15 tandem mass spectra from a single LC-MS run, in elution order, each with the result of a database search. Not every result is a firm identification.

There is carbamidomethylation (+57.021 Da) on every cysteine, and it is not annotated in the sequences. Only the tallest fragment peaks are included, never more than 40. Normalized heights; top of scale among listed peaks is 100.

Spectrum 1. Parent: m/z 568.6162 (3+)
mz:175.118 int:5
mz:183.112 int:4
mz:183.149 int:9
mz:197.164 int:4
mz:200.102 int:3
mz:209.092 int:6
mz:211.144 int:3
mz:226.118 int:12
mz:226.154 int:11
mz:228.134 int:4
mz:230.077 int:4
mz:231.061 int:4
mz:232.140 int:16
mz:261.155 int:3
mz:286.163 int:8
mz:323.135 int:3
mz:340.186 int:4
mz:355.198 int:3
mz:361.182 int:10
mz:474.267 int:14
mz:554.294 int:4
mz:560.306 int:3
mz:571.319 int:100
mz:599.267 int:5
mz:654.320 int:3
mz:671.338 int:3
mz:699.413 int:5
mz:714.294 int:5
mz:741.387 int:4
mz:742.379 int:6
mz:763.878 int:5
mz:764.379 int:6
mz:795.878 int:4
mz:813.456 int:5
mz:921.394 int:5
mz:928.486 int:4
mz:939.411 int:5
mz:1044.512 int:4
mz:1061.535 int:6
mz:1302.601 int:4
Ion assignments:
ion	m/z
b2	228.134
y2	261.155
y14^2	795.878
y9-NH3	1044.512
y9	1061.535
Call: LNESQAPK[Methyl]ADNNFNK (unlikely, 25%); or LNESQAPKAD[Methyl]NNFNK (unlikely, 10%); or other (likely, 65%)
The fragments leave the site open.

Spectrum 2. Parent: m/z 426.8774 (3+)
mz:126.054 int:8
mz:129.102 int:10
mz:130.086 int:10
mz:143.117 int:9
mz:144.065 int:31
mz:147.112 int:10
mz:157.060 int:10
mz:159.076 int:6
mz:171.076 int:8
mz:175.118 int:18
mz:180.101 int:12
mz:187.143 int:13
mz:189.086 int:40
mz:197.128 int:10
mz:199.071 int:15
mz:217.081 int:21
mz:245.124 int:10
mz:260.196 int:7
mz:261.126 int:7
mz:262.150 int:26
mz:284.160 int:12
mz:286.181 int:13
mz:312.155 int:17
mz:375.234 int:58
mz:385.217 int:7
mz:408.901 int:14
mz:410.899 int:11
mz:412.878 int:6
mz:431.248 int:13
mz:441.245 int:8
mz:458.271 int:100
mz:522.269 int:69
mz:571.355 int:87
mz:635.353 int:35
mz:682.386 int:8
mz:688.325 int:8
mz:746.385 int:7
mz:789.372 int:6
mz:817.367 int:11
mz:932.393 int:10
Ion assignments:
ion	m/z
y1-H2O	129.102
y1-NH3	130.086
y1	147.112
y2	260.196
b6	688.325
Call: SDQ[Deamidated]SRLDSELK (possible, 45%); or other (possible, 55%)

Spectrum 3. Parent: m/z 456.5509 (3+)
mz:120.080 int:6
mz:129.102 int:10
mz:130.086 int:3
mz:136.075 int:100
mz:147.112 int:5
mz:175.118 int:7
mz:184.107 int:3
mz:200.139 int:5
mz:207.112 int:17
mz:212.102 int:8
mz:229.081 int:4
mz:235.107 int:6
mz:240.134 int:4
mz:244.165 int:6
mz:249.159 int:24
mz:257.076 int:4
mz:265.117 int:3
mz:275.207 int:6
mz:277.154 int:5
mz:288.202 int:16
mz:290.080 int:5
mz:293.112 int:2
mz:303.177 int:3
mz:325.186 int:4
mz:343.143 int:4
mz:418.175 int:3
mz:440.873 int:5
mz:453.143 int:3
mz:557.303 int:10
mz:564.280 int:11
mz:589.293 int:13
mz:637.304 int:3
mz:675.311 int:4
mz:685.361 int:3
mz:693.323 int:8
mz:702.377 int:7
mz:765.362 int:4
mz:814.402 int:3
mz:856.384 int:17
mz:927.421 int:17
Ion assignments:
ion	m/z
y1-H2O	129.102
y1-NH3	130.086
imm(Y)	136.075
y1	147.112
internal YA-CO	207.112
internal YA	235.107
a2	249.159
internal YE-CO	265.117
y2	275.207
b2	277.154
internal EC	290.080
internal YE	293.112
internal CEK	418.175
internal YEC	453.143
y4	564.280
y5-H2O	675.311
y5	693.323
y6	856.384
y7	927.421
Call: YLYAYECEKK at M+1 (confident, 99%)

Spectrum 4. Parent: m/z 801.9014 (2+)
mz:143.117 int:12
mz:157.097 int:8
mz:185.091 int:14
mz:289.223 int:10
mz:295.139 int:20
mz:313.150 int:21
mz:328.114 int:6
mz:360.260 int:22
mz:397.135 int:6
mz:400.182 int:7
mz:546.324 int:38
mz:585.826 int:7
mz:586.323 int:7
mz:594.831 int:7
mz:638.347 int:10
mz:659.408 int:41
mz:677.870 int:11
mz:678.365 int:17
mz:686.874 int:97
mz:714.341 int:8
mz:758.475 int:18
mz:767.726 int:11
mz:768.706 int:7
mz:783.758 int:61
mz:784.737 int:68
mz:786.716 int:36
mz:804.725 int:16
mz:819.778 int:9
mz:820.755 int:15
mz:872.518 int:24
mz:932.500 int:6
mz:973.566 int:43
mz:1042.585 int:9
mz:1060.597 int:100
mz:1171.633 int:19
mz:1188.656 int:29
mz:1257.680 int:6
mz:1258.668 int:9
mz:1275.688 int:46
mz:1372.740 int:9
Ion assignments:
ion	m/z
internal PS-CO	157.097
internal PS	185.091
y2	289.223
internal PSQ-H2O	295.139
internal PSQ	313.150
b3	328.114
y3	360.260
b4-H2O	397.135
internal PSQS	400.182
y5	546.324
y11-H2O^2	585.826
y11-NH3^2	586.323
y11^2	594.831
y12^2	638.347
y6	659.408
y13-H2O^2	677.870
y13-NH3^2	678.365
y13^2	686.874
y7	758.475
y8	872.518
y9	973.566
y10-H2O	1042.585
y10	1060.597
y11-NH3	1171.633
y11	1188.656
y12-H2O	1257.680
y12-NH3	1258.668
y12	1275.688
y13	1372.740
Call: DDPSQSTNVLGEAK[Methyl]K (possible, 45%); or DDPSQSTNVLGEAKK[Methyl] (possible, 40%)
The fragments leave the site open.

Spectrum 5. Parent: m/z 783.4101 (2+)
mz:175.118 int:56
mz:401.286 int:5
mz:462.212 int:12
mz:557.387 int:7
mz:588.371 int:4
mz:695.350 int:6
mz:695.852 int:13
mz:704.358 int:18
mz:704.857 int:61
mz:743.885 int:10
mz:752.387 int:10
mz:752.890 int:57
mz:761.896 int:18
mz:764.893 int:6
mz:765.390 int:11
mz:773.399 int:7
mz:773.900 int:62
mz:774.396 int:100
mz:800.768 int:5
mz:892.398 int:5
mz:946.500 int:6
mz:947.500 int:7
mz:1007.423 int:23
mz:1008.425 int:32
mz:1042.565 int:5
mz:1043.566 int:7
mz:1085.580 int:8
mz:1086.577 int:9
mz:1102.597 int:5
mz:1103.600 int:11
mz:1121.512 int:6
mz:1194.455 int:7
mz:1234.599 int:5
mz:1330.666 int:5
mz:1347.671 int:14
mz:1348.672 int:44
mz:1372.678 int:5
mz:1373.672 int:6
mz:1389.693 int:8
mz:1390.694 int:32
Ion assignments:
ion	m/z
y1	175.118
b4	462.212
y4	557.387
b12^2	695.350
b12^2 iso1	695.852
precursor-H2O^2	773.399
precursor-H2O^2 iso1	773.900
precursor-H2O^2 iso2	774.396
b8	892.398
b9	1007.423
b9 iso1	1008.425
y9-NH3	1085.580
y9-NH3 iso1	1086.577
y9	1102.597
y9 iso1	1103.600
b12-NH3	1372.678
b12-NH3 iso1	1373.672
b12	1389.693
b12 iso1	1390.694
Call: SSMRPGFEDIIRR at M+2 (likely, 75%); or other (unlikely, 25%)

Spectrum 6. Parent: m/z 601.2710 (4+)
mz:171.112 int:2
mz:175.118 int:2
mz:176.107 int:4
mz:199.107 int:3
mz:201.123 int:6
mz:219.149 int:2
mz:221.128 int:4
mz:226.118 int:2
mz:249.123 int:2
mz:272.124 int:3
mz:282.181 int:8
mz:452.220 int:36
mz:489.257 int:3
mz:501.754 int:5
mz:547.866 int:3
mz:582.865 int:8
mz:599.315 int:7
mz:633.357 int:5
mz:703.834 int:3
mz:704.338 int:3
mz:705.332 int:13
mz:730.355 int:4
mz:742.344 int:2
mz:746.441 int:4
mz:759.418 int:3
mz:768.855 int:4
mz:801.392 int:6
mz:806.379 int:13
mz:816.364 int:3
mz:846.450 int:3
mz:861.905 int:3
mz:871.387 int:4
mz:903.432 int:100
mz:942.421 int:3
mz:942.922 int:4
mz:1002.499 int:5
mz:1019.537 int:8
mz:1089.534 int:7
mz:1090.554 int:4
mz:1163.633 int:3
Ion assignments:
ion	m/z
b3	272.124
y5	704.338
y12^2	768.855
y14^2	861.905
Call: GDVFTCSVMHEALHNHYTQK[Formyl] (unlikely, 25%); or GDVFTCSVMHEALHNHYT[Formyl]QK (unlikely, 15%); or other (possible, 60%)
The fragments leave the site open.

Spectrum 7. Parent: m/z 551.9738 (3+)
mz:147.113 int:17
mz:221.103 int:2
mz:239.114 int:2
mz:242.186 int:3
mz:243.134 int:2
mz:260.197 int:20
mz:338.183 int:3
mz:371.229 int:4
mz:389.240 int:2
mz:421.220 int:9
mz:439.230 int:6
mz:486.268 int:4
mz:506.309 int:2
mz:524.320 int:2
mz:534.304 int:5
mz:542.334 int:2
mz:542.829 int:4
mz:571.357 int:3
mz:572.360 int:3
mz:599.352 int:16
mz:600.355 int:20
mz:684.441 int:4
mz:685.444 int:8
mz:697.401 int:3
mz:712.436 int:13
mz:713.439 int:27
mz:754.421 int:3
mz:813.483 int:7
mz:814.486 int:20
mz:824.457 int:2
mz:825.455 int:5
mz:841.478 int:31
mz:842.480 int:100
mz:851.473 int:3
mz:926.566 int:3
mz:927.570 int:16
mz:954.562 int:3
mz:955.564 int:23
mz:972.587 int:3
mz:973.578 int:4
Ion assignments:
ion	m/z
y5	600.355
y6	697.401
y7	754.421
y8	851.473
Call: PGGLLGPGPGPGPTLNPR (possible, 60%); or other (possible, 40%)

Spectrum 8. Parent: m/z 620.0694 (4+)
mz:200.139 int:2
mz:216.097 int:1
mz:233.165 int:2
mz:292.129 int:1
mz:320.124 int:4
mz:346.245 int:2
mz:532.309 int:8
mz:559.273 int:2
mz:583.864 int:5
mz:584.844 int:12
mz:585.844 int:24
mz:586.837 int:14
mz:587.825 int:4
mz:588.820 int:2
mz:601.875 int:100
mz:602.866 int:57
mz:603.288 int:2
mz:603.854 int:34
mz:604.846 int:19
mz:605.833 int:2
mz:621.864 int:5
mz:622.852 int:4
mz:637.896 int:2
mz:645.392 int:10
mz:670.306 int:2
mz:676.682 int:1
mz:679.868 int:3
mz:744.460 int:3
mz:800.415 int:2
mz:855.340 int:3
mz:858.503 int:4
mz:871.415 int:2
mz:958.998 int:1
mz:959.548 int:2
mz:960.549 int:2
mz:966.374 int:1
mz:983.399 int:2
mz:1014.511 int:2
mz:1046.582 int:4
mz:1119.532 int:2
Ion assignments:
ion	m/z
a3	292.129
b3	320.124
y3	346.245
y5	532.309
y11^2	587.825
y6	645.392
y13^2	679.868
y7	744.460
y8	858.503
y18^2	958.998
y9	959.548
y9 iso1	960.549
y19-NH3^2	1014.511
y10	1046.582
b10	1119.532
Call: N[Deamidated]GFIQSLKDDPSQSTNVLGEAKK (probable, 90%)

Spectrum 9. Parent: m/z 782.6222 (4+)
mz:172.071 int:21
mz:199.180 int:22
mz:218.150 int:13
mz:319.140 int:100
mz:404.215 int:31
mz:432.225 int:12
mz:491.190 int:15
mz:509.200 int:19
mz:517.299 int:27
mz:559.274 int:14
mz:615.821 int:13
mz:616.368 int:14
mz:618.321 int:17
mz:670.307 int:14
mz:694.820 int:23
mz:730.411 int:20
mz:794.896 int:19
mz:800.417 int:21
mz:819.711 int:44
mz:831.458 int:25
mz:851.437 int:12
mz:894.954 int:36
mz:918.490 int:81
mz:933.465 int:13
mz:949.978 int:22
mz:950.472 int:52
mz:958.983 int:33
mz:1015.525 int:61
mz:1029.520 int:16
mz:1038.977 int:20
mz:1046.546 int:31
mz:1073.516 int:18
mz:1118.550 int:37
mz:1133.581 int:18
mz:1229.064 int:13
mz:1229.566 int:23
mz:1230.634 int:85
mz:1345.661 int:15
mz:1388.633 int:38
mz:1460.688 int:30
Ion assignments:
ion	m/z
a2	199.180
y5	618.321
y12^2	694.820
y23^3	819.711
y8	933.465
b10	1073.516
y23^2	1229.064
y23^2 iso1	1229.566
y12	1388.633
Call: LLDSLEPPGEPGPSTNIPENDTVDGREEK with a sodium ion in place of a proton (+21.982 Da); the site is not settled (possible, 40%); or other (possible, 60%)

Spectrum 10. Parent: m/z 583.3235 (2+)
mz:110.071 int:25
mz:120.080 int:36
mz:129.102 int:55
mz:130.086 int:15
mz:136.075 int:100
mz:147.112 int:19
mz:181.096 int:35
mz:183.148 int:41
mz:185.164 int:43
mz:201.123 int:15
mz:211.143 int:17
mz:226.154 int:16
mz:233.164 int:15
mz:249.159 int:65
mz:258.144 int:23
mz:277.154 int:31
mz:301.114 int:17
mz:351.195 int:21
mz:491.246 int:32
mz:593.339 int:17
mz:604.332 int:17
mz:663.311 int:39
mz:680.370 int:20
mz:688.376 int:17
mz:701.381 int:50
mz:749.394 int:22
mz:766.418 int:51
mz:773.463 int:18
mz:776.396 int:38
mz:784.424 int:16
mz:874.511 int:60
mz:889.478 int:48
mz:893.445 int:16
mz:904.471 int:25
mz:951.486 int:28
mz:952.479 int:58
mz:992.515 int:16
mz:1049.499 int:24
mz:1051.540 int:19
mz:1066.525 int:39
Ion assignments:
ion	m/z
imm(F)	120.080
y1-H2O	129.102
y1-NH3	130.086
y1	147.112
a2	233.164
y2-H2O	258.144
y6	776.396
b7	889.478
y7	904.471
y8	1051.540
Call: LFKSWINEK at M+1 (probable, 85%); or YIIIGDMGVGK (unlikely, 5%)
The evidence is split between these peptides.

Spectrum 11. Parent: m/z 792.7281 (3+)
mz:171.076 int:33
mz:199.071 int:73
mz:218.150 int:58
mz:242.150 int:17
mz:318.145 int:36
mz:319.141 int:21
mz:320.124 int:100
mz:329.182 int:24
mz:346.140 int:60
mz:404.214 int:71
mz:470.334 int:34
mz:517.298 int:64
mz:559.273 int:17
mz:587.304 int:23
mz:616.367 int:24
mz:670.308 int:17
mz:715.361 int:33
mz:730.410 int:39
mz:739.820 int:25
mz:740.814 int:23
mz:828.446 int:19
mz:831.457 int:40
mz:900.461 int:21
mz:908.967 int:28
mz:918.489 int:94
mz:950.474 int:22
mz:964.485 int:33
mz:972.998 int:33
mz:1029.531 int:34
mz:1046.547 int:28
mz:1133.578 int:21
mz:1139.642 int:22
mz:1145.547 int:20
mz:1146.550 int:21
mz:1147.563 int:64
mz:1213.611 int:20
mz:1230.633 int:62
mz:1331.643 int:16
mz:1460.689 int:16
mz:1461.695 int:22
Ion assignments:
ion	m/z
y2	218.150
internal IQ	242.150
b3	319.141
y3-H2O	329.182
y4	404.214
y5	517.298
y6	616.367
y7	730.410
y8	831.457
y9	918.489
y19^2	1029.531
y10	1046.547
y11	1133.578
b10	1146.550
y12-NH3	1213.611
y12	1230.633
y14	1460.689
y14 iso1	1461.695
Call: NGFIQSLK[Formyl]DDPSQSTNVLGEAK (possible, 50%); or NGFIQS[Formyl]LKDDPSQSTNVLGEAK (unlikely, 35%); or [Formyl]-NGFIQSLKDDPSQSTNVLGEAK (unlikely, 5%); or other (unlikely, 10%)
The fragments leave the site open.

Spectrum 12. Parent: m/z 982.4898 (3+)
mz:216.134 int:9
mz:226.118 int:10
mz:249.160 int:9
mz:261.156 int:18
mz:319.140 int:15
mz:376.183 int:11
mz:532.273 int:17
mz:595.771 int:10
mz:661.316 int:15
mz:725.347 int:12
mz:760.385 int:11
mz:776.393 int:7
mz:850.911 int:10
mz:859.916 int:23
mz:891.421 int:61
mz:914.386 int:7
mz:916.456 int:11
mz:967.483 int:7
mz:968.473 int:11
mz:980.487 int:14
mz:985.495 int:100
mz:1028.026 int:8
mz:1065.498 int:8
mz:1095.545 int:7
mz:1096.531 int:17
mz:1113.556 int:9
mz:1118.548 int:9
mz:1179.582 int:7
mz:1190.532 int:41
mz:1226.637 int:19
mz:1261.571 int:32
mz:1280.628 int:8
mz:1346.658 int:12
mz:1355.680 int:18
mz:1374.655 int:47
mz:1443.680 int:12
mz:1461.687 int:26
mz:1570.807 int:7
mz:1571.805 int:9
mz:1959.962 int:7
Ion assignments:
ion	m/z
internal SK	216.134
internal QP	226.118
a2	249.160
y2	261.156
y3	376.183
y5	532.273
b10^2	595.771
y6	661.316
y7	760.385
b6	776.393
b15-H2O^2	850.911
b15^2	859.916
b7	891.421
b16^2	916.456
y9-H2O	967.483
y9-NH3	968.473
b17^2	980.487
y9	985.495
y10-H2O	1095.545
y10-NH3	1096.531
y10	1113.556
b10	1190.532
y11	1226.637
b11	1261.571
a12	1346.658
y12	1355.680
b12	1374.655
b13-H2O	1443.680
b13	1461.687
y14	1570.807
y14 iso1	1571.805
b17	1959.962
Call: YLLDRDDPSDALSKELQPQVEGVDNK at M+1 (confident, 99%)

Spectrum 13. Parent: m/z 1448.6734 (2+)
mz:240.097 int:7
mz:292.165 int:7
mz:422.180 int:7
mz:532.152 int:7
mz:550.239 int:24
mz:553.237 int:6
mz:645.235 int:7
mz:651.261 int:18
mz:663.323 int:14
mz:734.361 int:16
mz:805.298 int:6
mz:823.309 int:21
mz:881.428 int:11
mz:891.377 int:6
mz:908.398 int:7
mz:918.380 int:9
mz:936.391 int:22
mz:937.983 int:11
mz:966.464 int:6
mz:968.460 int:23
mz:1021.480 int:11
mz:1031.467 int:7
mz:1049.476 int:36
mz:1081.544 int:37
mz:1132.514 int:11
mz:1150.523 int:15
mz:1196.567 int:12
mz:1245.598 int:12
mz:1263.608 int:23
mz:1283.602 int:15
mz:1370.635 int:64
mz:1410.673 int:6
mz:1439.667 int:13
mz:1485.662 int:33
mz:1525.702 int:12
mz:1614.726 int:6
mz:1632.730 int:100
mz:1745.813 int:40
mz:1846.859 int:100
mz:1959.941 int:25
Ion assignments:
ion	m/z
b2	292.165
y3	422.180
y4	550.239
b5	651.261
y5	663.323
y6	734.361
b7-H2O	805.298
b7	823.309
y7	881.428
a8	908.398
b8-H2O	918.380
b8	936.391
y8	968.460
a9	1021.480
b9-H2O	1031.467
b9	1049.476
y9	1081.544
b10-H2O	1132.514
b10	1150.523
y10	1196.567
b11-H2O	1245.598
b11	1263.608
y11	1283.602
y12	1370.635
b12	1410.673
precursor-NH3^2	1439.667
y13	1485.662
b13	1525.702
y14-H2O	1614.726
y14	1632.730
y15	1745.813
y16	1846.859
y17	1959.941
Call: YKDEDGDLITIFDSSDLSFAIQCSR at M+1 (confident, 99%)

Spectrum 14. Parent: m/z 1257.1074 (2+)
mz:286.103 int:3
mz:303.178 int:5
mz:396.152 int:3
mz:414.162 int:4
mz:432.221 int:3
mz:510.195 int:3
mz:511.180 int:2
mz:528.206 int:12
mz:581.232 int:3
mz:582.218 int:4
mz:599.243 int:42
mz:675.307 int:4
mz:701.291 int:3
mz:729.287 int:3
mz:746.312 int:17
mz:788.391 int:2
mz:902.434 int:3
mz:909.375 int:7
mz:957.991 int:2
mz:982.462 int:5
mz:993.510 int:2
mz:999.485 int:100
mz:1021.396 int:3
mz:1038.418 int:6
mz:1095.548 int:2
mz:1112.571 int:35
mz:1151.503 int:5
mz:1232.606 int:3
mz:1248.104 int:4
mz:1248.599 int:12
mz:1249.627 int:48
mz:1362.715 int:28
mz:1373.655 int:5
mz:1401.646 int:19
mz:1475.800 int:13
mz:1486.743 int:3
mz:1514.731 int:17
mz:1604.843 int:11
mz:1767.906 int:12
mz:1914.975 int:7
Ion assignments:
ion	m/z
b2	286.103
y2	303.178
b3-H2O	396.152
b3	414.162
y3	432.221
b4-H2O	510.195
b4-NH3	511.180
b4	528.206
b5-H2O	581.232
b5-NH3	582.218
b5	599.243
y5	675.307
b6-NH3	729.287
b6	746.312
y6	788.391
y7	902.434
b7	909.375
y15^2	957.991
y8-NH3	982.462
y16^2	993.510
y8	999.485
b8-NH3	1021.396
b8	1038.418
y9-NH3	1095.548
y9	1112.571
b9	1151.503
y10-NH3	1232.606
precursor-H2O^2	1248.104
precursor-NH3^2	1248.599
y10	1249.627
y11	1362.715
a11	1373.655
b11	1401.646
y12	1475.800
a12	1486.743
b12	1514.731
y13	1604.843
y14	1767.906
y15	1914.975
Call: [Formyl]-EQQNAFYEILHLPNLNEEQR (probable, 90%)

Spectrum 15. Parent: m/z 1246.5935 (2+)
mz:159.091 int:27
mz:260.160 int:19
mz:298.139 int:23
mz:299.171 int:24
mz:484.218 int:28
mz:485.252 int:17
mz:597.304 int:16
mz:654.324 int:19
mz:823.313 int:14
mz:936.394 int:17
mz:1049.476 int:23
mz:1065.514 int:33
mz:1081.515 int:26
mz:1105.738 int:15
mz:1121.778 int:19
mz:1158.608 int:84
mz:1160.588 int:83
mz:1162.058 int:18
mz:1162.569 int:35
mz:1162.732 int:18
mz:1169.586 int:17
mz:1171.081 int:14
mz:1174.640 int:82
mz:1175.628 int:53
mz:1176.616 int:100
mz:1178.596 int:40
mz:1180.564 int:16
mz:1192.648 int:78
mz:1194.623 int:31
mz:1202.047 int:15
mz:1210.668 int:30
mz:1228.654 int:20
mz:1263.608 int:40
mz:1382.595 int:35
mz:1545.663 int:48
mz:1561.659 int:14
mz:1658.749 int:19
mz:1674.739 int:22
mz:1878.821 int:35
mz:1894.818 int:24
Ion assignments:
ion	m/z
y2	260.160
b7	823.313
b8	936.394
b9	1049.476
b11	1263.608
Call: YKDEDGDLITIFDSSDLSFAIQ (probable, 90%)

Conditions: Taxonomy: Homo sapiens. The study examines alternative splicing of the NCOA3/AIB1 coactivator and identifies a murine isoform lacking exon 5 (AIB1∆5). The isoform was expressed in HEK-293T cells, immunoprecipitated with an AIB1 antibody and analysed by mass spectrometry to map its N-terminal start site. HEK-293T cells transfected with AIB1∆5 cDNA; anti-AIB1 immunoprecipitation, SDS elution, S-Trap Lys-C/trypsin digestion; nanoAcquity C18 150-min gradient, Orbitrap Fusion Lumos DDA with HCD. Recorded for this sample: strain: HEK-293T; material: cells; genotype: transient overexpression of murine AIB1 exon 5 skipped isoform (AIB1∆5); time: 24 h after transfection; treatment: pull-down with anti-AIB1 antibody; extract: AIB1 immunoprecipitate. The digestion used trypsin. The measurements used Orbitrap Fusion Lumos as the mass spectrometer and HCD for fragmentation.